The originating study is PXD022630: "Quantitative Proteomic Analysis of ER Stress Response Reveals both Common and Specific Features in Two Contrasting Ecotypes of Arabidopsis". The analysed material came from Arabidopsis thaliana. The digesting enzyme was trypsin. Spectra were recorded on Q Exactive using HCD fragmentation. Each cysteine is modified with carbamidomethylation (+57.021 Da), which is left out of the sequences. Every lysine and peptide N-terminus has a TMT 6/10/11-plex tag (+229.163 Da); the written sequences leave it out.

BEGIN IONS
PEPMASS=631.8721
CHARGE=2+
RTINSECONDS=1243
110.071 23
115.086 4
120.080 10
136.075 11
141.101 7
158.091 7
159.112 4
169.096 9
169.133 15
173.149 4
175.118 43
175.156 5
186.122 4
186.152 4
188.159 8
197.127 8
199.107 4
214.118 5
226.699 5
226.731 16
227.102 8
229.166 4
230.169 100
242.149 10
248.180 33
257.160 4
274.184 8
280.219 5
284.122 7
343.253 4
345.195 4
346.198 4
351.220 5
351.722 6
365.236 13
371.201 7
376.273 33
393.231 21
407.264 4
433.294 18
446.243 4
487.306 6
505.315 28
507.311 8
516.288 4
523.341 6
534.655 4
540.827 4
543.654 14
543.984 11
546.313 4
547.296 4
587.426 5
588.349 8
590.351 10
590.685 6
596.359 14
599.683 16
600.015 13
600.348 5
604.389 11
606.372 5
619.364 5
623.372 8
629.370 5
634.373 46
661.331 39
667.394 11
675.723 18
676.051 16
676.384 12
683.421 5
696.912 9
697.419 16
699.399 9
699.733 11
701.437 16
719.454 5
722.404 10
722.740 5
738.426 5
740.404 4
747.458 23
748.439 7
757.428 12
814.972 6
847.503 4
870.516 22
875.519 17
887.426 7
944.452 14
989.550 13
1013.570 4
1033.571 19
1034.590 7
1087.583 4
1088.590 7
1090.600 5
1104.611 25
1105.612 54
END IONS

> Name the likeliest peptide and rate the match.
YLQLQNVR
Conf.: very high
Other contenders: none close

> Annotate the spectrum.
Imm-Y	136.08
y1-17	158.09
y1	175.12
intact tag	230.17
y2-17	257.16
y2	274.18
a1	365.24
y3-17	371.20
b1	393.23
y4	516.29
a3	606.37
y5	629.37
b3	634.37
a4	719.45
y6-17	740.40
b4	747.46
y6	757.43
y7	870.52
b5	875.52
b6	989.55
Probable second peptide in the scan: TDTNPEGLTAAYGK, 3+, precursor 632.67. Ions: y1 376.27, y2 433.29, b2 446.24, b3 547.30, y3 596.36, b4 661.33, y4 667.39, y5 738.43, b6 887.43, b7 944.45